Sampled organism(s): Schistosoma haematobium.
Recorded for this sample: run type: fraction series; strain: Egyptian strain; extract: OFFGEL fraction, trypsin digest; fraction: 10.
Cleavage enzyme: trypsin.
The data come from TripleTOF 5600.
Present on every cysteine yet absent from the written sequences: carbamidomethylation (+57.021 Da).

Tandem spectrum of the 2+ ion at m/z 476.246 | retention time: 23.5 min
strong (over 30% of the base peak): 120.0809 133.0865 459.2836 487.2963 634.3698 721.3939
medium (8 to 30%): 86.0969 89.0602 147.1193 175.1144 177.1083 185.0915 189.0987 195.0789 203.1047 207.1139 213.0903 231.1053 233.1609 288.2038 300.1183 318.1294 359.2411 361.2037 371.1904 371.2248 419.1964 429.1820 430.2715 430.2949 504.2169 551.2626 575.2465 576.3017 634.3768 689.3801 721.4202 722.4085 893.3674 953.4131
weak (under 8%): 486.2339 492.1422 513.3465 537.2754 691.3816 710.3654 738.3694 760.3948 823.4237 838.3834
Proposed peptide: ETSFGAALR 0.99
Elemental formula: C41H66N12O14
Share of listed intensity explained: 47%
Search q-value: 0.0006
Residues whose order the peaks leave open: E1-T2, L8-R9
Ions assigned: 86.0969 [imm L/I], 120.0809 [imm F], 203.1047 [a2], 213.0903 [b2-H2O], 288.2038 [y2], 300.1183 [b3-H2O], 318.1294 [b3], 359.2411 [y3], 361.2037 [y7++], 430.2715 [y4], 487.2963 [y5], 504.2169 [b5-H2O], 575.2465 [b6-H2O], 634.3698 [y6], 721.3939 [y7]